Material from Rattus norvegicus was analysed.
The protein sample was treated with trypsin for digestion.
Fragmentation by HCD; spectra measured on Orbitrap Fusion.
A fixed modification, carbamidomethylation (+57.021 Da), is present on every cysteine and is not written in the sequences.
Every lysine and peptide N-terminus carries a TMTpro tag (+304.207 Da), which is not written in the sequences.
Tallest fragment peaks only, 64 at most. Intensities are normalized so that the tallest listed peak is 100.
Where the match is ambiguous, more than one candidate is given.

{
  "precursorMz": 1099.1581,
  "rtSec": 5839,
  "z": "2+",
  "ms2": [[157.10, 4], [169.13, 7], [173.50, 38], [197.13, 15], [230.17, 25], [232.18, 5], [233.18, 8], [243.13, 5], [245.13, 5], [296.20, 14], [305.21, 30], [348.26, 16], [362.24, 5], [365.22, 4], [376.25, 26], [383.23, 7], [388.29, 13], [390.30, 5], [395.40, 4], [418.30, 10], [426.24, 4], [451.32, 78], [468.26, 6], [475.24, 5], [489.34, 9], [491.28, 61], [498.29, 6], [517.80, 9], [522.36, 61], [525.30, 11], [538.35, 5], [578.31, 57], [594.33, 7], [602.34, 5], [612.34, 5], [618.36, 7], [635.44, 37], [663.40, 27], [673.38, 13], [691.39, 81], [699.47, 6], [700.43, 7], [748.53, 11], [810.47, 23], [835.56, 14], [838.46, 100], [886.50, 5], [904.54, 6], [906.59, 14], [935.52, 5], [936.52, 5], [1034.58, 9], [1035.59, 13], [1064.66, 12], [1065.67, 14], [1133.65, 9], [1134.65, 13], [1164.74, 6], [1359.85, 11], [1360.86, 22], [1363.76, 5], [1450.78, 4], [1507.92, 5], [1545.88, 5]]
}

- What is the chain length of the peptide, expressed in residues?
  Number of residues: 16.

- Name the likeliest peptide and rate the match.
  ADSLFPVVSAASIIAK - 0.99

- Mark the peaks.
  int. PV-CO	169.13
int. PV	197.13
int. FP	245.13
int. PVV	296.20
whole tag	305.21
a_1	348.26
b_1	376.25
int. PVVS	383.23
y_1	451.32
b_2	491.28
y_2	522.36
int. PVVSAA	525.30
b_3	578.31
y_3	635.44
a_4	663.40
b_4-H2O	673.38
b_4	691.39
y_4	748.53
a_5	810.47
y_5	835.56
b_5	838.46
y_6	906.59
b_6	935.52
b_6 iso1	936.52
b_7	1034.58
y_8	1064.66
y_8 iso1	1065.67
b_8	1133.65
y_11	1359.85

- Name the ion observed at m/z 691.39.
  That peak, m/z 691.39, is b_4: the first 4 residues (ADSL), charge 1+.

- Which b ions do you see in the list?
  b1, b2, b3, b4, b5, b6, b7 and b8.

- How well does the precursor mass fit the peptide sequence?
  Referenced to the computed m/z of 1099.1580, the error is +0.1 ppm.

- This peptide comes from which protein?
  Ribonuclease H2 subunit A (Rnaseh2a, Q5U209), residues 169 to 184 (shared; other genes: 1).